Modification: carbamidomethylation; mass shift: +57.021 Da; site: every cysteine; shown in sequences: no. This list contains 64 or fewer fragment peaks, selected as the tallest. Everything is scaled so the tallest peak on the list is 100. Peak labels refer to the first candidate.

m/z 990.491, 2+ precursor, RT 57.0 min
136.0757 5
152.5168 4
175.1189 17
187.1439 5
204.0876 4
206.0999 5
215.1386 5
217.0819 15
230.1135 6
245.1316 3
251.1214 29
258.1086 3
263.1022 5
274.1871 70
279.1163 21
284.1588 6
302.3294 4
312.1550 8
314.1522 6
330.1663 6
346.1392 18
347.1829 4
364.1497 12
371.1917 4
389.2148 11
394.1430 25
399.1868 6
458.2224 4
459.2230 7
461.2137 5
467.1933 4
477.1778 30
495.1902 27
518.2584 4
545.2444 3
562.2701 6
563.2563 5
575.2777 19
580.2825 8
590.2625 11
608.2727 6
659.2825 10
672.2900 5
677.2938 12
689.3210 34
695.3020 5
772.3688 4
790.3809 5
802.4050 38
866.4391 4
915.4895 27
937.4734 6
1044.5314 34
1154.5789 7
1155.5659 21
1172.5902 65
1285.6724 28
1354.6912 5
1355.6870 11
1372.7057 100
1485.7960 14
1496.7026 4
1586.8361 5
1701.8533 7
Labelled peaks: 175.1189 = y1+ +R | 274.1871 = y2+ +V | 389.2148 = y3+ +D | 518.2584 = y4+ +E | 575.2777 = y5+ +G | 689.3210 = y6+ +N | 802.4050 = y7+ +L | 915.4895 = y8+ +I | 1044.5314 = y9+ +E | 1172.5902 = y10+ +Q | 1285.6724 = y11+ +I | 1372.7057 = y12+ +S | 1485.7960 = y13+ +I | 1586.8361 = y14+ +T | 1701.8533 = y15+ +D | 279.1163 = b2+ +MF | 394.1430 = b3+ +D | 495.1902 = b4+ +T | 608.2727 = b5+ +I | 695.3020 = b6+ +S | 672.2900 = y6-NH3+ | 1154.5789 = y10-H2O+ | 1155.5659 = y10-NH3+ | 1354.6912 = y12-H2O+ | 1355.6870 = y12-NH3+ | 477.1778 = b4-H2O+ | 590.2625 = b5-H2O+ | 677.2938 = b6-H2O+ | 790.3809 = b7-H2O+ | 251.1214 = a2+ | 467.1933 = a4+ | 580.2825 = a5+ | 187.1439 = int TI-CO | 215.1386 = int TI | 217.0819 = int DT | 230.1135 = int QE-CO | 258.1086 = int QE | 263.1022 = int FD | 312.1550 = int DTI-H2O | 330.1663 = int DTI | 346.1392 = int FDT-H2O | 364.1497 = int FDT | 371.1917 = int IQE | 458.2224 = int SIQE
Suggested sequence: MFDTISIQEILNGEDVR
Confidence in the match: 0.99
Lower-ranked matches: none in contention
Protein match: Dynamin GTPase (QR46_4229, A0A132NNZ5) | Residues: 391-407 | Taxon: Giardia duodenalis | Measured neutral mass: 1978.967 Da | Order not shown by the fragments: M1-F2

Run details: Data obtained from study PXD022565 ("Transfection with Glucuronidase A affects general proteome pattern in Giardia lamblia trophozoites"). Sample source (organism): Giardia duodenalis assemblage B. Proteolysis: trypsin. The measurements used Q Exactive HF as the mass spectrometer and HCD for fragmentation.